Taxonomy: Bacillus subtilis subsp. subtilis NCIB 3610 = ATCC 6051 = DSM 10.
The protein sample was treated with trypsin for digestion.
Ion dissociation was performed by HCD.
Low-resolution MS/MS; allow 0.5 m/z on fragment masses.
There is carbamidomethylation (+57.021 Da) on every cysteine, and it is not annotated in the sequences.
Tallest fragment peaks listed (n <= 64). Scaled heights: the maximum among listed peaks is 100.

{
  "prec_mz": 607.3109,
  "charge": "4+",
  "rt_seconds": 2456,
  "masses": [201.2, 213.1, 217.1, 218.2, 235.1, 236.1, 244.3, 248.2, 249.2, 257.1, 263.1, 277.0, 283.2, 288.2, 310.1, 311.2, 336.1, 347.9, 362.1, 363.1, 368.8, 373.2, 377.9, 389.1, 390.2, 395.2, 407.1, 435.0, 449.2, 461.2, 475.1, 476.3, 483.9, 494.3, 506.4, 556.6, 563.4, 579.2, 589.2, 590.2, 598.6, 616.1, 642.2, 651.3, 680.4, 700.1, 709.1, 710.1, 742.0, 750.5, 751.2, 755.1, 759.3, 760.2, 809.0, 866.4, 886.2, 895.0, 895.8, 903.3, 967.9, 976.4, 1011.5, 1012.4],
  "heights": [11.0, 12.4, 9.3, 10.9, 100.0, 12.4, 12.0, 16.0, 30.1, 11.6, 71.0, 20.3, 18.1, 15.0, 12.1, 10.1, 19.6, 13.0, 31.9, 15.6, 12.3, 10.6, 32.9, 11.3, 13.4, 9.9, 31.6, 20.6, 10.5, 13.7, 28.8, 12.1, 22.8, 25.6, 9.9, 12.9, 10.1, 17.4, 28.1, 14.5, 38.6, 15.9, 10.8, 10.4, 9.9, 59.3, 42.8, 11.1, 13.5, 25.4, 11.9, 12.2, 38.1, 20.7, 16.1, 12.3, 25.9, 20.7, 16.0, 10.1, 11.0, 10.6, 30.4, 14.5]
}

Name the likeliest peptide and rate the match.
DFVLYGDVTGETYPDGRPIRR (99%)

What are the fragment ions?
235.1: a(2); 263.1: b(2); 709.1: y(12)^2+; 598.6: b(11)^2+; 759.3: y(13)^2+; 377.9: y(6)^2+; 362.1: b(3); 475.1: b(4); 483.9: y(8)^2+; 895.0: y(16)^2+; 809.0: y(14)^2+; 616.1: y(10)^2+; 866.4: y(15)^2+; 476.3: b(4) isotope; 976.4: y(17)^2+; 680.4: y(11)^2+ or y(5)-NH3

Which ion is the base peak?
m/z 235.1 = a(2); the first 2 residues (DF), charge 1+, minus CO.

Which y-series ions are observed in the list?
y6, y8, y10, y12, y13, y14, y15, y16 and y17.

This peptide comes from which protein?
Bis(5'-nucleosyl)-tetraphosphatase PrpE [asymmetrical] (prpE, O31614), residues 156 to 176.

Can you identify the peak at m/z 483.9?
m/z 483.9 is identified as y(8)^2+, representing the last 8 residues (PDGRPIRR), charge 2+.